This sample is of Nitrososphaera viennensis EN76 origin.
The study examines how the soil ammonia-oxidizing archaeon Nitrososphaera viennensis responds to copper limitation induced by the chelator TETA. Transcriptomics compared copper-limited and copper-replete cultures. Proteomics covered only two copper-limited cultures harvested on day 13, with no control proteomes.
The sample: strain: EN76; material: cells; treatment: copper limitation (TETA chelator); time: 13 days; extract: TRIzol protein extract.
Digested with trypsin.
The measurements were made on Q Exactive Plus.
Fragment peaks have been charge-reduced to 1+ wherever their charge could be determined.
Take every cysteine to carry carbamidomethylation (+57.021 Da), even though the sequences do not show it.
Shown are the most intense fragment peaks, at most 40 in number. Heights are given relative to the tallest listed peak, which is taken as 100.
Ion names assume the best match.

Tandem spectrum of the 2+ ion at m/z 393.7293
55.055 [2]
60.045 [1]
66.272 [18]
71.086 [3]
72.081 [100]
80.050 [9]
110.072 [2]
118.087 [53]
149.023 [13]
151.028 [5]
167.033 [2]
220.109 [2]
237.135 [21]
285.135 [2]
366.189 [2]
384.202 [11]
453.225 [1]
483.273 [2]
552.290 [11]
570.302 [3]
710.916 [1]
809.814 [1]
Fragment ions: Imm-V (72.081), y1 (118.087), b2 (237.135), b5-H2O (552.290), b3 (384.202), b5 (570.302), Imm-H (110.072), b4 (483.273), HF internal (285.135), b3-H2O (366.189), Imm-S (60.045)
Ranked matches: {"VHFVSVV": 0.99}
PTMs: none; Calculated monoisotopic mass: 785.4436 Da; Error: +0.6 ppm; Matched intensity: 78%; Bonds covered: 5 of 6; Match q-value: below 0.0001; Taxon: Nitrososphaera viennensis; Precursor neutral mass: 785.444 Da; Order not fixed by the main ion series: V1-H2